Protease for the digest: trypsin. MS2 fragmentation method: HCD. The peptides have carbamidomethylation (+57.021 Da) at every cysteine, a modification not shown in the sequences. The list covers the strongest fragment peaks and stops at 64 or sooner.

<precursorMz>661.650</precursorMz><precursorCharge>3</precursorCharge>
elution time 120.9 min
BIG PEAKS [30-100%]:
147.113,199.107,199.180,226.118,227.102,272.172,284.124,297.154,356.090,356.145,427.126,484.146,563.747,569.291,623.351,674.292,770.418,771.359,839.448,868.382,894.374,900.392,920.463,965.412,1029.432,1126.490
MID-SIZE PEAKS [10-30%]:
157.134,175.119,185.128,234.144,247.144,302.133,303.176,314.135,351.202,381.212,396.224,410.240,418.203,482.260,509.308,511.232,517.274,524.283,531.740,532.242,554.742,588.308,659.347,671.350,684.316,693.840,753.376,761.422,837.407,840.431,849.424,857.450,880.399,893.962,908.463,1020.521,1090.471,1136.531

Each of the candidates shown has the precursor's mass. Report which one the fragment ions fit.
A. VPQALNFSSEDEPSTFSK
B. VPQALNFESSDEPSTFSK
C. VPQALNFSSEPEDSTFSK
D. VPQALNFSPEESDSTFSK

The answer is D.

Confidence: near certain
Annotated peaks: [(147.113, "y1"), (234.144, "y2"), (297.154, "int. PQA"), (314.135, "int. SPE"), (356.145, "int. PEE"), (381.212, "y3"), (396.224, "b4"), (410.240, "int. PQAL"), (482.260, "y4"), (509.308, "b5"), (524.283, "int. PQALN"), (554.742, "y10-H2O++"), (563.747, "y10++"), (569.291, "y5"), (623.351, "b6"), (671.350, "int. PQALNF"), (684.316, "y6"), (770.418, "b7"), (840.431, "b8-NH3"), (857.450, "b8"), (900.392, "y8"), (1029.432, "y9"), (1126.490, "y10")]